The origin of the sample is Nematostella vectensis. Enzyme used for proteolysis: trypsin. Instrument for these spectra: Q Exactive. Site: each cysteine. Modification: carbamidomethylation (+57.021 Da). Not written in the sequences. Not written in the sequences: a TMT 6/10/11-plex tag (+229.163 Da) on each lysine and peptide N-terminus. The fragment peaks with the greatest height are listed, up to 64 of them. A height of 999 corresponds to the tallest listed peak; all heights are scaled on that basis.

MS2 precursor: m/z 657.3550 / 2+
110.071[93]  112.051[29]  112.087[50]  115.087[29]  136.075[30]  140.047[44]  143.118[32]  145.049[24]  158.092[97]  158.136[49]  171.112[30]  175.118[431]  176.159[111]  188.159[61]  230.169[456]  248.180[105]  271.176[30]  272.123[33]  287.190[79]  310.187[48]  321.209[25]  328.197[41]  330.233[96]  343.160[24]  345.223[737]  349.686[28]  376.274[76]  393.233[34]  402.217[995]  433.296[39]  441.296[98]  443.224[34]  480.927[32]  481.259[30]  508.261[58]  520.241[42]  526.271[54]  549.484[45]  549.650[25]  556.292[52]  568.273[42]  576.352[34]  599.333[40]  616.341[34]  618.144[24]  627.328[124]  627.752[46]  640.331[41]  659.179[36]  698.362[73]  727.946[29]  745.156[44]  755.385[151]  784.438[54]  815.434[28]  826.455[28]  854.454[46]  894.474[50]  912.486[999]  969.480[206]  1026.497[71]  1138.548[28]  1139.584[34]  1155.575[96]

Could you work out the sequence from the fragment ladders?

At charge 2+, a precursor m/z of 657.3550 gives a neutral mass of 1312.695 Da.

y ions in order from the C-terminus, measured from water plus a proton (19.018):
y1 175.118: +156.100 = R
y3 345.223: +170.105 = possibly A + V, or G + L/I
y? 616.341: +271.118 = possibly D + R
y? 815.434: +199.093 = possibly A + Q
y? 912.486: +97.052 = P
From the end of the y ladder to the whole peptide (MH+): 401.22 = possibly D + G, after taking off the terminal +229.16

b series, read from the N-terminus, beginning at a proton (1.007):
b1 287.190: +286.183 = G with the terminal +229.16
b2 402.217: +115.027 = D
b4 556.292: +154.075 = possibly G + P
b5 627.328: +71.036 = A
b6 698.362: +71.034 = A
b7 755.385: +57.023 = G
b8 854.454: +99.069 = V
b9 969.480: +115.026 = perhaps D
b10 1026.497: +57.017 = G
b11 1139.584: +113.087 = L/I
Remainder from the last b ion to MH+ minus water: 156.11 = R

Given the precursor mass, the b ion at 556.292 and the y ion at 815.434 break bonds that are 57.02 apart: G

Combined: GDPGAAGV[115.026 Da]GLR. These steps give only the mass of each gap. I and L are not distinguished.

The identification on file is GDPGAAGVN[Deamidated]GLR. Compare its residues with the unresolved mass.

The gap of 115.026 is N[Deamidated], calculated 115.027.
Calculated mass 1312.694 Da; observed 1312.695 Da.

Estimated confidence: confident, 99%
What each peak is: imm. R-NH3 at 112.09, int(GL-CO) at 143.12, y(1)-NH3+ at 158.09, int(GL) at 171.11, y(1)+ at 175.12, cleaved tag at 230.17, y(2)-NH3+ at 271.18, int(GVN[Deamidated]) at 272.12, b(1)+ at 287.19, y(3)-NH3+ at 328.20, int(AGVN[Deamidated]) at 343.16, y(3)+ at 345.22, b(2)+ at 402.22, y(4)-NH3+ at 443.22, b(3)-H2O+ at 481.26, b(4)+ at 556.29, a(5)+ at 599.33, y(6)+ at 616.34, b(5)+ at 627.33, b(6)+ at 698.36, b(7)+ at 755.39, y(9)+ at 815.43, a(8)+ at 826.46, b(8)+ at 854.45, y(10)+ at 912.49, b(9)+ at 969.48, b(10)+ at 1026.50, b(11)+ at 1139.58